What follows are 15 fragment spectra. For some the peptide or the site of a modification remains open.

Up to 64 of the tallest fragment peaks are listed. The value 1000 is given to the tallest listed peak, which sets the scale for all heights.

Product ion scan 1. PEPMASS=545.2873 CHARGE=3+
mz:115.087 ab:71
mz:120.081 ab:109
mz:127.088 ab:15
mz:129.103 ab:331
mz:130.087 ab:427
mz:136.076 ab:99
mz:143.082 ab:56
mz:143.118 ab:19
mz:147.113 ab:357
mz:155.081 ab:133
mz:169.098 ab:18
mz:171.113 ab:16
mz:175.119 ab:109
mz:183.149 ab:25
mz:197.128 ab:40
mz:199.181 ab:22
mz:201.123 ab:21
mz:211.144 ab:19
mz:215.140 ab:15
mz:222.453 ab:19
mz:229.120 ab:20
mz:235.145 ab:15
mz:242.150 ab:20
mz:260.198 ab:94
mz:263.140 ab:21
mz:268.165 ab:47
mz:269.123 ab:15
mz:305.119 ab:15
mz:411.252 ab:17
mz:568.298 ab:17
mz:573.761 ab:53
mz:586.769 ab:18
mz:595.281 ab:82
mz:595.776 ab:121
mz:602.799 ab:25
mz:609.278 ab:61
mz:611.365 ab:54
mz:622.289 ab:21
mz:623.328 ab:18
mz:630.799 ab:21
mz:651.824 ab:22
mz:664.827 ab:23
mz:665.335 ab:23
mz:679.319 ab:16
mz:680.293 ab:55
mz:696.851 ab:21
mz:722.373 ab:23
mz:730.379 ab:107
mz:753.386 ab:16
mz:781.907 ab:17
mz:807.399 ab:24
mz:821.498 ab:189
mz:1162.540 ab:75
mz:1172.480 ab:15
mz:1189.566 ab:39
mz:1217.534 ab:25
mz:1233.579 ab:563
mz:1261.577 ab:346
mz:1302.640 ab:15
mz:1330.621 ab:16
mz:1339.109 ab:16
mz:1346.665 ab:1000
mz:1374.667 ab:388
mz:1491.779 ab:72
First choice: no reliable match

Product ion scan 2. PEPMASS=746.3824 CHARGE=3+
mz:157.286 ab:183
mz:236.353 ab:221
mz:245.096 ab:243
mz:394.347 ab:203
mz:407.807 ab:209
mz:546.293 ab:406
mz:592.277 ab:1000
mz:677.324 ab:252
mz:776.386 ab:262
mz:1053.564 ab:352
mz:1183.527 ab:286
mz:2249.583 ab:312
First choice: KVIISAPSADAPM[Oxidation]YVMGVNEK at M+1
Confidence: 60%
Matched peaks:
- 245.096: int PM[Oxidation]
- 546.293: y5
- 592.277: y10^2+
- 677.324: y6
- 776.386: y7
- 1183.527: y10

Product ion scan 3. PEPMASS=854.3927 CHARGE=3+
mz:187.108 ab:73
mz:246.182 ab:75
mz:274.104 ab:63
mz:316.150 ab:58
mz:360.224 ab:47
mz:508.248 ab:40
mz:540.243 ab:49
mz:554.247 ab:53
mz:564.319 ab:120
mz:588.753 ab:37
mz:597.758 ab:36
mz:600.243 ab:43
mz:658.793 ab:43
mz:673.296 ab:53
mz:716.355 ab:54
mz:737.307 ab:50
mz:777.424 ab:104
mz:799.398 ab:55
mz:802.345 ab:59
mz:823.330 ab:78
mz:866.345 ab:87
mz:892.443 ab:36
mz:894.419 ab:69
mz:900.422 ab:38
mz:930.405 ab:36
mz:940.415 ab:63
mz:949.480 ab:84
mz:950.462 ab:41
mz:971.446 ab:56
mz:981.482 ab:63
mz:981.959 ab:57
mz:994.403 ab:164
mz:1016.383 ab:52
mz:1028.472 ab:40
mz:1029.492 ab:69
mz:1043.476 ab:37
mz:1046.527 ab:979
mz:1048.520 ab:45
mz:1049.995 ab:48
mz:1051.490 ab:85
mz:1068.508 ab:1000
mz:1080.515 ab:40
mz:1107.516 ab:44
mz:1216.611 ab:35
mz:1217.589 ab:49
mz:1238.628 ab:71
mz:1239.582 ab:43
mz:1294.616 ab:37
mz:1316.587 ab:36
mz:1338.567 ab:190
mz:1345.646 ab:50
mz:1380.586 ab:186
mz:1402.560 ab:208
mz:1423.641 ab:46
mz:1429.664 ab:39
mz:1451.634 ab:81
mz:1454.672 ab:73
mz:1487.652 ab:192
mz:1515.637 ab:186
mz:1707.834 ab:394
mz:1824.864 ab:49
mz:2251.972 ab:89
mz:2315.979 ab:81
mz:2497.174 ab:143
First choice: no peptide assigned

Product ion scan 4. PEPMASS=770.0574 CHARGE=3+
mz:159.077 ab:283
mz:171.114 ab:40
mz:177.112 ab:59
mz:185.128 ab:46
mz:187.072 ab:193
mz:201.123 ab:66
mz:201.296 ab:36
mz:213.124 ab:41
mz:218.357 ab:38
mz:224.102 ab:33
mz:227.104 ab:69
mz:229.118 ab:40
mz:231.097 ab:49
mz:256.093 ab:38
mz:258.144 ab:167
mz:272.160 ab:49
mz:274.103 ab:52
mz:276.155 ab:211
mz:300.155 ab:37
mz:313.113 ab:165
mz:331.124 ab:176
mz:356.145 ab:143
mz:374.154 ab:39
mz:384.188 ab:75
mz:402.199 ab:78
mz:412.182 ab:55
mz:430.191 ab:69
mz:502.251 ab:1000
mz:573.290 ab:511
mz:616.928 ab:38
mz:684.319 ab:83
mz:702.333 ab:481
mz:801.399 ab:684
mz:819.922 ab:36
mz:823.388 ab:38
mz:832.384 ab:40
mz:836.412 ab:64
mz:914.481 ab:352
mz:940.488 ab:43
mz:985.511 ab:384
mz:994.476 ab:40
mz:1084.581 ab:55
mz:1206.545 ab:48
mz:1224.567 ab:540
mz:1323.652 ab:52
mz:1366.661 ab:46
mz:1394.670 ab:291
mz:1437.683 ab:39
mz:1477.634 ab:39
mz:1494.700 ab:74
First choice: DASGVASLLGTTEVAIVEAPEEK + a sodium ion in place of a proton (+21.982 Da) (site open)
Confidence: 90%
Matched peaks:
- 159.077: a2
- 171.114: int VA
- 185.128: int AI
- 187.072: b2
- 201.123: int SL
- 227.104: int PE
- 229.118: int VE
- 256.093: b3-18
- 258.144: y2-18
- 272.160: int ASL
- 274.103: b3
- 276.155: y2
- 300.155: int VEA
- 313.113: b4-18
- 331.124: b4
- 356.145: int PEE
- 402.199: a5
- 412.182: b5-18
- 430.191: b5
- 502.251: y4
- 573.290: y5
- 684.319: y6-18
- 702.333: y6
- 801.399: y7
- 914.481: y8
- 985.511: y9
- 1084.581: y10
- 1206.545: b13-18
- 1224.567: b13
- 1323.652: b14
- 1394.670: b15
- 1437.683: y13
- 1494.700: y14

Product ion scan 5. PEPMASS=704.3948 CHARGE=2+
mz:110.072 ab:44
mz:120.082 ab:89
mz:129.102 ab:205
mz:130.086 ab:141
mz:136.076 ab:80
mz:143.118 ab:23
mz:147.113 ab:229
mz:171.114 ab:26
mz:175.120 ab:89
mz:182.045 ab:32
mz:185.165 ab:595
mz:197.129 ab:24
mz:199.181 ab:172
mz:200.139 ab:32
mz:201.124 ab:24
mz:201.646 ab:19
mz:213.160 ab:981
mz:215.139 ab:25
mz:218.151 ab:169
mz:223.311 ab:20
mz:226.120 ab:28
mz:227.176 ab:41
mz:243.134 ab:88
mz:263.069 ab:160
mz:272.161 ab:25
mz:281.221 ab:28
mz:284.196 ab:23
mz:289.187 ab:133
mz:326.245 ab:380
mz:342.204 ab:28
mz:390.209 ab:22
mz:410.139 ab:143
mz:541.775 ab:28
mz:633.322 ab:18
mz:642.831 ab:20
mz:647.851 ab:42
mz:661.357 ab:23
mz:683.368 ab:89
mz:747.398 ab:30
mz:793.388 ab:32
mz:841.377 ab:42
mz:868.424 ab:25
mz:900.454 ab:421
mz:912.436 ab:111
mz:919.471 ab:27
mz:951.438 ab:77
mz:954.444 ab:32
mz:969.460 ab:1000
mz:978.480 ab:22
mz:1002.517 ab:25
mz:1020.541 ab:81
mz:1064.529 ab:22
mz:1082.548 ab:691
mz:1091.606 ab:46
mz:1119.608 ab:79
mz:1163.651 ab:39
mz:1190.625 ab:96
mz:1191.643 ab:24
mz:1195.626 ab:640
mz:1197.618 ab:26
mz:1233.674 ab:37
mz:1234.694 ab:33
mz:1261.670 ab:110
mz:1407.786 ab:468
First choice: IVIIGGGDTATVAAK with a sodium ion in place of a proton (+21.982 Da) (unlocalised)
Confidence: 90%
Matched peaks:
- 129.102: y1-18
- 130.086: y1-17
- 143.118: int IG-28
- 147.113: y1
- 171.114: int IG
- 185.165: a2
- 199.181: int II-28
- 200.139: y2-18
- 201.124: y2-17
- 213.160: b2
- 218.151: y2
- 227.176: int II
- 272.161: y3-17
- 284.196: int IIG
- 289.187: y3
- 326.245: b3
- 541.775: y12^2+
- 647.851: y14^2+
- 747.398: b8
- 912.436: y10
- 919.471: b10
- 951.438: y11-18
- 969.460: y11
- 1002.517: b11-18
- 1020.541: b11
- 1064.529: y12-18
- 1082.548: y12
- 1091.606: a12
- 1119.608: b12
- 1190.625: b13
- 1195.626: y13
- 1233.674: a14
- 1261.670: b14
- 1407.786: parent

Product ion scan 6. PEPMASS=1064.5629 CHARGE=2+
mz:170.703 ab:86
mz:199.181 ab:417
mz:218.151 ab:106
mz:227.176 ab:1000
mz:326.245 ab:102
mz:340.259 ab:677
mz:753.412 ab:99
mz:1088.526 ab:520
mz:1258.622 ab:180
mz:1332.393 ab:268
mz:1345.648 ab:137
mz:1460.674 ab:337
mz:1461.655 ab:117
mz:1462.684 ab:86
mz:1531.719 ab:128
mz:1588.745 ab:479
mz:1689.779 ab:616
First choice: IILVTGAN[Deamidated]SGIGYDTSYALAK
Confidence: 99%
PTMs: deamidation on N8 | Calculated monoisotopic mass: 2127.1100 Da | Mass error: +0.6 ppm | Share of listed intensity explained: 90% | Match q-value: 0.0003 | Order taken from the database: G10-I11, G12-D14, T15-L19, A20-K21
Matched peaks:
- 199.181: a2
- 218.151: y2
- 227.176: b2
- 326.245: int ILV
- 340.259: b3
- 753.412: y7
- 1088.526: y10
- 1258.622: y12
- 1345.648: y13
- 1460.674: y14
- 1531.719: y15
- 1588.745: y16
- 1689.779: y17

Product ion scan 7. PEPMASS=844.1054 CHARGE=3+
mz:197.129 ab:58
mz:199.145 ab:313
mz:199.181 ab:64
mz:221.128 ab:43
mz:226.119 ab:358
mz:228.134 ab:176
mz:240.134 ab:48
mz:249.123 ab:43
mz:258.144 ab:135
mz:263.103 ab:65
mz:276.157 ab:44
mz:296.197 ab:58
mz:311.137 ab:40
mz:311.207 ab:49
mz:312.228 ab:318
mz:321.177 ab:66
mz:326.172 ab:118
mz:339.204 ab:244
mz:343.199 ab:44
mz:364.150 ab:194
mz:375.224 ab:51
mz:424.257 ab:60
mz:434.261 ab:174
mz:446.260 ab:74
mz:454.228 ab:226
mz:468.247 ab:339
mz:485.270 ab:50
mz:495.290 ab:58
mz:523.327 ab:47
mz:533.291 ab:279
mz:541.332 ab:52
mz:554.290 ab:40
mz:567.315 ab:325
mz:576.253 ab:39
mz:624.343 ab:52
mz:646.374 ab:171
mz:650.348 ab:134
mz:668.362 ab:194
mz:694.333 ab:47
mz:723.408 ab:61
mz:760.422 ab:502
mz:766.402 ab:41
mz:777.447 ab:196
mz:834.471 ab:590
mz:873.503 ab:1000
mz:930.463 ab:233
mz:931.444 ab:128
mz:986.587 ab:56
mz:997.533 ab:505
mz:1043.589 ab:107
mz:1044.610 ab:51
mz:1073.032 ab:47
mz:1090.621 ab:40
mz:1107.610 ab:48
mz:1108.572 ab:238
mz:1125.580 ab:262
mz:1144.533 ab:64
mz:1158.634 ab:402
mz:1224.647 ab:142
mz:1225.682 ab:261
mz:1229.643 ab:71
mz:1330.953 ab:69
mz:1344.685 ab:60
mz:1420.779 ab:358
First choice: GVPQIEVTFDVDAN[Deamidated]GIINISAVEK at M+1
Confidence: 90%
PTMs: deamidation on N14 | Calculated monoisotopic mass: 2528.3010 Da | Share of listed intensity explained: 42% | Order taken from the database: G1-I5, T8-V11, D12-A13, E23-K24
Matched peaks:
- 258.144: y2-18
- 276.157: y2
- 339.204: int PQI
- 364.150: int TFD
- 375.224: y3
- 446.260: y4
- 468.247: int PQIE
- 495.290: b5
- 533.291: y5
- 567.315: int PQIEV
- 624.343: b6
- 646.374: y6
- 668.362: int PQIEVT
- 723.408: b7
- 760.422: y7
- 873.503: y8
- 986.587: y9
- 1043.589: y10
- 1158.634: y11
- 1344.685: y13

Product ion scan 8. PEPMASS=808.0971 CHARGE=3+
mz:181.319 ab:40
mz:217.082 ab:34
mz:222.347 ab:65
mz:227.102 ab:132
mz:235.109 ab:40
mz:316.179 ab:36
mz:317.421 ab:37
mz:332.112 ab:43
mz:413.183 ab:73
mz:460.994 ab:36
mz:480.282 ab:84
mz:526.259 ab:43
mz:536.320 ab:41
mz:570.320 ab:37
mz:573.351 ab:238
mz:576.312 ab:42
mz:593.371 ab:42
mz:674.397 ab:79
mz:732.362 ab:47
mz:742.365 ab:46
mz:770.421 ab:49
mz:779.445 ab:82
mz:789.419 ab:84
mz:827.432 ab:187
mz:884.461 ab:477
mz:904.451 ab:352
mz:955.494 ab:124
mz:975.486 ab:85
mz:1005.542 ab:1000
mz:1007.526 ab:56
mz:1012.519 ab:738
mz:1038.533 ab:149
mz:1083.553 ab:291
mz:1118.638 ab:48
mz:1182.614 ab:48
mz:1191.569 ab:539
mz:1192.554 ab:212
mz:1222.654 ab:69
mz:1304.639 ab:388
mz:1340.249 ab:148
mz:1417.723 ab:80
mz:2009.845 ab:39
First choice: [Carbamidomethyl]-RVFITDDATDLIPEWLSFVK
Confidence: 65%
Matched peaks:
- 217.082: int TD
- 227.102: int PE
- 235.109: int SF
- 332.112: int TDD
- 413.183: int PEW
- 480.282: y4
- 573.351: b4
- 593.371: y5
- 674.397: b5
- 779.445: y6
- 789.419: b6
- 904.451: b7
- 975.486: b8
- 1005.542: y8
- 1118.638: y9
- 1191.569: b10
- 1304.639: b11
- 1417.723: b12

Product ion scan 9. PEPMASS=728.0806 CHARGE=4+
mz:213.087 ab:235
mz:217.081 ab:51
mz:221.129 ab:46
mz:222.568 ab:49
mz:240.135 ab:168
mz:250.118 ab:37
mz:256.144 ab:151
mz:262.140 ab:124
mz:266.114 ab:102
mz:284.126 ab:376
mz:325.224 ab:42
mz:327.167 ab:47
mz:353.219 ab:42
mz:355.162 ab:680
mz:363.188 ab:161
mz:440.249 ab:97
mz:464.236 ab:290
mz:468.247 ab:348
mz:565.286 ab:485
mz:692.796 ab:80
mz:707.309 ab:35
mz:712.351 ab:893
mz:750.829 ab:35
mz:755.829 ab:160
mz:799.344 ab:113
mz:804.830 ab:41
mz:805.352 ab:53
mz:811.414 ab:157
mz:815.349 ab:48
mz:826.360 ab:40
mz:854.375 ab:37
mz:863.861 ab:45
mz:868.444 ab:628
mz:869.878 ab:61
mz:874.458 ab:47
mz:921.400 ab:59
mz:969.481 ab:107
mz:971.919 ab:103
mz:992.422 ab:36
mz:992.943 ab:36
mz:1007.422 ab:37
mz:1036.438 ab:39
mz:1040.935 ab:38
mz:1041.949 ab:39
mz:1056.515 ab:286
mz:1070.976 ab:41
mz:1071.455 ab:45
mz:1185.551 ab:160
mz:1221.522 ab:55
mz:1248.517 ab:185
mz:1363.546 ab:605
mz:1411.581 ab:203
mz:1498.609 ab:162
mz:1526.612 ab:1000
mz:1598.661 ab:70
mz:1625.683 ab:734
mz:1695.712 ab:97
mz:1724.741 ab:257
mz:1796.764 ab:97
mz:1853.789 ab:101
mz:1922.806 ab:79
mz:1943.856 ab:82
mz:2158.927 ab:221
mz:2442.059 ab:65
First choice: DPAAIPWSETGAEYVVESTGVFTTTDK with a calcium ion in place of two protons (+37.947 Da) (unlocalised)
Confidence: 90%
Matched peaks:
- 213.087: b2
- 217.081: int SE
- 240.135: int PAA
- 262.140: y2
- 266.114: b3-18
- 284.126: b3
- 327.167: a4
- 353.219: int PAAI
- 355.162: b4
- 363.188: y3
- 440.249: a5
- 464.236: y4
- 468.247: b5
- 565.286: y5
- 712.351: y6
- 811.414: y7
- 868.444: y8
- 921.400: y17^2+
- 969.481: y9
- 971.919: y18^2+
- 1036.438: y19^2+
- 1056.515: y10
- 1070.976: y20-18^2+
- 1071.455: y20-17^2+
- 1185.551: y11
- 1221.522: y22^2+
- 1363.546: b13
- 1498.609: a14
- 1526.612: b14
- 1625.683: b15
- 1695.712: y15-18
- 1724.741: b16
- 1853.789: b17
- 1922.806: b18-18
- 2158.927: y20
- 2442.059: y22

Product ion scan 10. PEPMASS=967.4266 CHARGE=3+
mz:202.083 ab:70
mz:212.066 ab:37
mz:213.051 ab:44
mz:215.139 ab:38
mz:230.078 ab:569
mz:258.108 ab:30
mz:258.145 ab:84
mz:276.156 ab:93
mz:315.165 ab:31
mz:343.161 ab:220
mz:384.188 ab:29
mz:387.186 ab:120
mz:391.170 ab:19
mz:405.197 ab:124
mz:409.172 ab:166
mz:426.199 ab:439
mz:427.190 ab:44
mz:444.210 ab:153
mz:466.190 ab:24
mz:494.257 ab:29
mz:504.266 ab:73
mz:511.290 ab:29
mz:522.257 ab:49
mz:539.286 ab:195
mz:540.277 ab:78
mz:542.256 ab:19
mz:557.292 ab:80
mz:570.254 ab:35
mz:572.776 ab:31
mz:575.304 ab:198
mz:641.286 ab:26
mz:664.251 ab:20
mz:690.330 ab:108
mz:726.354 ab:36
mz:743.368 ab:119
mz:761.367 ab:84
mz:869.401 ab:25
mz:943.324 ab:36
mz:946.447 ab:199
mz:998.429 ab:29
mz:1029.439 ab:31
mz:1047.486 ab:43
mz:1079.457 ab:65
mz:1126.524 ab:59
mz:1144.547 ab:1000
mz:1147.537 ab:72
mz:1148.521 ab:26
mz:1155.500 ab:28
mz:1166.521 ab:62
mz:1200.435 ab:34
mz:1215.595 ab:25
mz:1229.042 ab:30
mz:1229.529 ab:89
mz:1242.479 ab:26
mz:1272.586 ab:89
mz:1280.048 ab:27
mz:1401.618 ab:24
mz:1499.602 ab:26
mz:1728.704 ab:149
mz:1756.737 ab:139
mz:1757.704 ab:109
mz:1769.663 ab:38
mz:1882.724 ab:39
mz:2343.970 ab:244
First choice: DNLTLWTSSDSGEAEGAPTGQADAVEEK and a sodium ion in place of a proton (+21.982 Da), position not fixed by the fragments
Confidence: 90%
Matched peaks:
- 202.083: a2
- 212.066: b2-18
- 213.051: b2-17
- 215.139: int LT
- 230.078: b2
- 258.108: int GEA
- 258.145: y2-18
- 276.156: y2
- 315.165: a3
- 343.161: b3
- 384.188: int PTGQ
- 387.186: y3-18
- 405.197: y3
- 426.199: b4-18
- 427.190: b4-17
- 444.210: b4
- 504.266: y4
- 539.286: b5-18
- 557.292: b5
- 570.254: int PTGQAD
- 572.776: y11^2+
- 575.304: y5
- 690.330: y6
- 726.354: b6-17
- 743.368: b6
- 761.367: y7
- 946.447: y9
- 1047.486: y10
- 1079.457: y22^2+
- 1126.524: y11-18
- 1144.547: y11
- 1155.500: b10
- 1215.595: y12
- 1229.042: y24^2+
- 1272.586: y13
- 1499.602: b14
- 1756.737: b17
- 2343.970: y23

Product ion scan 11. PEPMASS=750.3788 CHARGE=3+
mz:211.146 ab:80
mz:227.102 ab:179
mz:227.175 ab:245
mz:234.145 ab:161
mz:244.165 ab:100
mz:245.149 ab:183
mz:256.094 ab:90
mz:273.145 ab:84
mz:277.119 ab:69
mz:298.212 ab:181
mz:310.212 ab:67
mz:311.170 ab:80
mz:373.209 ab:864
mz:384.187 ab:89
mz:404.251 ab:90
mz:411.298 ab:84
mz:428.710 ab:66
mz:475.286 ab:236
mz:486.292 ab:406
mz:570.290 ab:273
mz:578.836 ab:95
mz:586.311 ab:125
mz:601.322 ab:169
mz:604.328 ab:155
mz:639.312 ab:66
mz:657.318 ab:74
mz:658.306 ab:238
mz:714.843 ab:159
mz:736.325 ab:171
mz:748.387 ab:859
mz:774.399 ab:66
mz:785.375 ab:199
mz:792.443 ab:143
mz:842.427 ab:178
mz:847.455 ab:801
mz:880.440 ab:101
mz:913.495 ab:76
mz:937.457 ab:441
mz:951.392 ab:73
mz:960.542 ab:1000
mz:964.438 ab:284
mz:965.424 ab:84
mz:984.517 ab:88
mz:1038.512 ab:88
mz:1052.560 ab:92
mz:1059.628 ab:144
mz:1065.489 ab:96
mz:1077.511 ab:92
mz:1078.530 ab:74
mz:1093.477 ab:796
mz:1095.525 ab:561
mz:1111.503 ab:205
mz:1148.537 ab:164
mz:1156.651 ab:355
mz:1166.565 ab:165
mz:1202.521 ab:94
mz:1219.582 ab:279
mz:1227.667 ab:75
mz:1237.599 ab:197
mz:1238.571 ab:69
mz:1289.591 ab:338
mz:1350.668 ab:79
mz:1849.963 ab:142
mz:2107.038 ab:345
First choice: AAGAESVQIDEPVLVFDLPEK, carrying a sodium ion in place of a proton (+21.982 Da) at an undetermined site
Confidence: 90%
Matched peaks:
- 211.146: int LP
- 227.102: int EP
- 310.212: int PVL
- 373.209: y3
- 486.292: y4
- 578.836: y10^2+
- 601.322: y5
- 748.387: y6
- 847.455: y7
- 960.542: y8
- 964.438: b10
- 1065.489: a11
- 1093.477: b11
- 1156.651: y10
- 1289.591: b13
- 1849.963: y16
- 2107.038: y19

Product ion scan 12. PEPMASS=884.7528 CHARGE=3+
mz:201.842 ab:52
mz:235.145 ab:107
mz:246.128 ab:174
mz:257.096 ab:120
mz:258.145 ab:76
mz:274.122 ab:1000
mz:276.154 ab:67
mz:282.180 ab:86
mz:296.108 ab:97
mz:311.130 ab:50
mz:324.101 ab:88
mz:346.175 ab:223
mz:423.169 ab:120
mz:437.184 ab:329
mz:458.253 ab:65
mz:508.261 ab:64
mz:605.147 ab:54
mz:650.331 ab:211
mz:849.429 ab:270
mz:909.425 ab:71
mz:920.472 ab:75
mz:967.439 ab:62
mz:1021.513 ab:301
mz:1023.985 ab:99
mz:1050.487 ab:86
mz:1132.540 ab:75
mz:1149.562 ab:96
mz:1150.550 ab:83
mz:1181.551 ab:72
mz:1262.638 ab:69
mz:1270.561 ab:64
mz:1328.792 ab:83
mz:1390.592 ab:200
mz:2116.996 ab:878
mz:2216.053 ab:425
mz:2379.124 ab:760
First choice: LC[Carbamidomethyl]YVALDFEQEIQTAAQSSSLEK and a sodium ion in place of a proton (+21.982 Da), position not fixed by the fragments
Confidence: 90%
Matched peaks:
- 246.128: a2
- 258.145: y2-18
- 274.122: b2
- 276.154: y2
- 324.101: int C[Carbamidomethyl]Y
- 423.169: int C[Carbamidomethyl]YV
- 437.184: b3
- 458.253: y4-18
- 650.331: y6
- 849.429: y8
- 909.425: y16^2+
- 920.472: y9
- 1021.513: y10
- 1050.487: y19-17^2+
- 1132.540: y11-17
- 1149.562: y11
- 1181.551: y21-17^2+
- 1262.638: y12
- 1390.592: b11
- 2116.996: y19
- 2216.053: y20
- 2379.124: y21

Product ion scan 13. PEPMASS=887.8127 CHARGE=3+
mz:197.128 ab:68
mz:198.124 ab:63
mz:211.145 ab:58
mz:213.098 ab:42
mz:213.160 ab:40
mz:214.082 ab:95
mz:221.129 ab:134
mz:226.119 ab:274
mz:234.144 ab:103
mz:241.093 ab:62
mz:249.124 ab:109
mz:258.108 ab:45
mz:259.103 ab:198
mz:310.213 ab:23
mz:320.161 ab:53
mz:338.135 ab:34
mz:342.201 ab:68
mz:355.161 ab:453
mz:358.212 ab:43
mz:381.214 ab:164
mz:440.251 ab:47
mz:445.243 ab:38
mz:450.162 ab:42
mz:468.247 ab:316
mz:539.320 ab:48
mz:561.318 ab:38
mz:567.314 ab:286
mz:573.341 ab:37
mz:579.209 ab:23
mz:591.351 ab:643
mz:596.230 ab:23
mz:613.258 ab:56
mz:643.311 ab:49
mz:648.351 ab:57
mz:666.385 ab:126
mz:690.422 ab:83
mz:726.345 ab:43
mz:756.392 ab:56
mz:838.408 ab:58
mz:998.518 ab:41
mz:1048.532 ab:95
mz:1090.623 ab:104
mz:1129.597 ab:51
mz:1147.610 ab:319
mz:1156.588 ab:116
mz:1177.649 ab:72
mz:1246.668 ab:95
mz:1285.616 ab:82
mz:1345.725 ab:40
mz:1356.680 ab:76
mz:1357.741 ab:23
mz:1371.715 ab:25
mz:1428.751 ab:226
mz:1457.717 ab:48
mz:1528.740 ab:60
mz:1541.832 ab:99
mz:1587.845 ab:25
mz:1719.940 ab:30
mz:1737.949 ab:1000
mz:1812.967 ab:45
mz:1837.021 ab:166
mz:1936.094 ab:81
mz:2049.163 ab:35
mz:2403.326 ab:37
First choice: [Carbamidomethyl]-SNPQELVVPVIGGHSGETIVPLFSK
Confidence: 70%
Matched peaks:
- 197.128: int VP
- 198.124: int PQ-28
- 211.145: int PL
- 213.160: int LV
- 226.119: int PQ
- 234.144: y2
- 241.093: b2-18
- 258.108: int QE
- 259.103: b2
- 310.213: int PVI
- 342.201: int ELV
- 355.161: int PQE
- 358.212: int PLF
- 381.214: y3
- 445.243: int PLFS
- 468.247: int PQEL
- 561.318: int PVIGGH
- 567.314: int PQELV
- 573.341: y5-18
- 591.351: y5
- 596.230: b5-17
- 613.258: b5
- 666.385: int PQELVV
- 690.422: y6
- 726.345: b6
- 1090.623: y10
- 1177.649: y11
- 1371.715: y13
- 1428.751: y14
- 1541.832: y15
- 1719.940: y17-18
- 1737.949: y17
- 1837.021: y18
- 1936.094: y19
- 2049.163: y20
- 2403.326: y23

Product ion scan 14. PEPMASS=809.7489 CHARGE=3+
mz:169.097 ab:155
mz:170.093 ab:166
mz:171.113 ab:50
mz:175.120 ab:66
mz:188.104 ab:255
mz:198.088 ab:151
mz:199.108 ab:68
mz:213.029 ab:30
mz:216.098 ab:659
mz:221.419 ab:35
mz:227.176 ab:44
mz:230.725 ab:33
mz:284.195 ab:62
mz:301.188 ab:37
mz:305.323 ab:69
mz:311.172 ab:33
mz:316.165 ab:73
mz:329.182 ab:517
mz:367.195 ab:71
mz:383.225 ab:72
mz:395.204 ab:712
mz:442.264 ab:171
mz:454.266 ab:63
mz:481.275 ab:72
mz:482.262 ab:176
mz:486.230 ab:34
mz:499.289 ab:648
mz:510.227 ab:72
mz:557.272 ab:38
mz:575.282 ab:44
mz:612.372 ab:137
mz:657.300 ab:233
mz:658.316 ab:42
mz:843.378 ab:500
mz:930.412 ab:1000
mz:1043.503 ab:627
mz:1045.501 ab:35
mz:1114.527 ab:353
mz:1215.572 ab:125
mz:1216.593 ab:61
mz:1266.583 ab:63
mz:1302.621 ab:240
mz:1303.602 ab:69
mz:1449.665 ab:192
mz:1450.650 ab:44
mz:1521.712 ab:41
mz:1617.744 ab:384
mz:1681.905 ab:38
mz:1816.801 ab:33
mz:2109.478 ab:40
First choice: [Carbamidomethyl]-SALLGIPTPAFSTALSWFDGYR
Confidence: 75%
Matched peaks:
- 169.097: int PA
- 171.113: int LG
- 175.120: y1
- 188.104: a2
- 198.088: b2-18
- 199.108: int PT
- 216.098: b2
- 227.176: int LL
- 284.195: int LLG
- 301.188: a3
- 311.172: b3-18
- 316.165: int PAF
- 329.182: b3
- 367.195: int PTPA
- 395.204: y3
- 442.264: b4
- 481.275: b5-18
- 499.289: b5
- 510.227: y4
- 575.282: int PAFSTA
- 612.372: b6
- 657.300: y5
- 843.378: y6
- 930.412: y7
- 1043.503: y8
- 1114.527: y9
- 1215.572: y10
- 1302.621: y11
- 1449.665: y12
- 1617.744: y14

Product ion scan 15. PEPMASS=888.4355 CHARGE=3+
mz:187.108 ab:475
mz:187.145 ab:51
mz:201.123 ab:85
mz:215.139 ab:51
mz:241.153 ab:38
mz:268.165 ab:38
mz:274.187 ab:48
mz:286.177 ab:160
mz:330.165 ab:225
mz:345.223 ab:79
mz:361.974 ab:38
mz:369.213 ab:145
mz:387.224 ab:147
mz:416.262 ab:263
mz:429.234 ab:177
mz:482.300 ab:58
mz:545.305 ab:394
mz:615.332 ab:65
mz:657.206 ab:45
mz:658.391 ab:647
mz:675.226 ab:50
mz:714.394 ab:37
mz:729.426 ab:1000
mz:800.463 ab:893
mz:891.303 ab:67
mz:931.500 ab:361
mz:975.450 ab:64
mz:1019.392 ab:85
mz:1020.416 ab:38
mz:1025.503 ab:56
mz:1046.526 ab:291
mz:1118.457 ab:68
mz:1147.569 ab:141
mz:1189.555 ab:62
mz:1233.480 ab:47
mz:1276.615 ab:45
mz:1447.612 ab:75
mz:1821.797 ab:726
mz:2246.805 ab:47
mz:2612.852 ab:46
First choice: SVVTLDVKPW[Dioxidation]DDETDMAALEAAVR
Confidence: 85%
PTMs: dioxidation on W10 | Calculated monoisotopic mass: 2662.2796 Da | Mass error: +1.9 ppm | Share of listed intensity explained: 91% | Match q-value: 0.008 | Order taken from the database: S1-V2, L5-D6, P9-D12, V23-R24
Matched peaks:
- 187.108: b2
- 187.145: int TL-28
- 201.123: int VT
- 215.139: int TL
- 268.165: b3-18
- 274.187: y2
- 286.177: b3
- 330.165: int TLD
- 345.223: y3
- 369.213: b4-18
- 387.224: b4
- 416.262: y4
- 429.234: int VTLD
- 482.300: b5-18
- 545.305: y5
- 615.332: b6
- 658.391: y6
- 675.226: int PW[Dioxidation]DDE
- 714.394: b7
- 729.426: y7
- 800.463: y8
- 931.500: y9
- 975.450: y17^2+
- 1046.526: y10
- 1147.569: y11
- 1189.555: y21^2+
- 1276.615: y12
- 1821.797: y16

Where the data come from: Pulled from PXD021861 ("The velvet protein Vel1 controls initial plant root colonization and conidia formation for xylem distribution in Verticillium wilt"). Sample organism: Verticillium dahliae JR2. Proteolysis was carried out with trypsin. Measurements were performed with Q Exactive HF as the instrument. Peaks come from MaxQuant's processed lists, in which most multiply charged fragments are given as 1+.